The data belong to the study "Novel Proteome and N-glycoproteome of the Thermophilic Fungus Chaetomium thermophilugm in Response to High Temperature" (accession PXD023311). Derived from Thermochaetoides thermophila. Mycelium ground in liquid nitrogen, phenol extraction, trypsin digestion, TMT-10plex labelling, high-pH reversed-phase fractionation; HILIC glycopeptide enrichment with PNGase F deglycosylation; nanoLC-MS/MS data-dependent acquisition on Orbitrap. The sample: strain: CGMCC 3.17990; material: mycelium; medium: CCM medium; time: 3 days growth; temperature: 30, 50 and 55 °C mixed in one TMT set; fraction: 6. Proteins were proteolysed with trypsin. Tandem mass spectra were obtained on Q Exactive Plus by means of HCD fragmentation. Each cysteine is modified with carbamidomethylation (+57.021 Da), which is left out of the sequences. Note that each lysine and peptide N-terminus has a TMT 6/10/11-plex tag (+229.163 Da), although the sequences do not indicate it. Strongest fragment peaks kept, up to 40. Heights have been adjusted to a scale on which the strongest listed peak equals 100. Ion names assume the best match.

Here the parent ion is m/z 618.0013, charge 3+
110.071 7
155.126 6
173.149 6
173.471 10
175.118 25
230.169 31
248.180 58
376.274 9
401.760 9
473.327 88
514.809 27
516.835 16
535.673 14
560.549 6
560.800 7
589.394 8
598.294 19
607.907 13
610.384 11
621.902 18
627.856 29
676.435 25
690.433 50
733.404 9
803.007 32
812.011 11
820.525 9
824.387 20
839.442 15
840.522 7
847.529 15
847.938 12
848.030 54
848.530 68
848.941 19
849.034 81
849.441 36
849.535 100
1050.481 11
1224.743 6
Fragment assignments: y1 = 175.118; y5 = 598.294; y7 = 824.387; y9 = 1050.481; b4++ = 401.760; b6++ = 514.809; b8++ = 627.856; b10++ = 733.404; b12++ = 839.442; intact tag = 230.169
Proposed sequence: SGKAPEPEPNPDR 90%
PTMs: only the fixed ones; Calculated mass: 1850.9892 Da; Intensity explained: 19%; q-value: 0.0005; Protein's organism: Chaetomium thermophilum